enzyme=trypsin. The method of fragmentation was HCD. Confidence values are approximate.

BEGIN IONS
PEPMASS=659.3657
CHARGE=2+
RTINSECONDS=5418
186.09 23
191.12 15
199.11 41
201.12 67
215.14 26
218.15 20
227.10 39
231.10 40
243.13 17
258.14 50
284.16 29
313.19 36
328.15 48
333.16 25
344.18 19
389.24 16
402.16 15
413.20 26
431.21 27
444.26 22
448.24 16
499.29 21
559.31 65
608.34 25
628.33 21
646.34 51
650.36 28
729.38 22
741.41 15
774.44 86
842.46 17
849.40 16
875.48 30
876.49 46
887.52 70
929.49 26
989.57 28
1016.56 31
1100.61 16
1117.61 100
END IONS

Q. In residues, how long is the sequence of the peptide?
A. 11 residues in total.

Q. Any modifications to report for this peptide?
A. Negative.

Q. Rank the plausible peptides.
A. SLTELKEQLEK, probability 99%

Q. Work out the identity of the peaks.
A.
201.12,b2
215.14,int. LT
231.10,int. TE
243.13,int. EL
258.14,y2-H2O
284.16,b3-H2O
344.18,int. LTE
389.24,y3
413.20,b4-H2O
431.21,b4
444.26,y7 2+
499.29,y4-H2O
559.31,y9 2+
628.33,y5-H2O
646.34,y5
650.36,p-H2O 2+
774.44,y6
887.52,y7
929.49,b8
1016.56,y8
1117.61,y9

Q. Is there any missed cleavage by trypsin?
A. missed=1; after K6.

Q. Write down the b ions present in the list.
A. b2, b4 and b8.

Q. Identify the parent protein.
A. DNA-directed RNA polymerase subunit alpha (rpoA, Q8KAJ8), residues 302 to 312.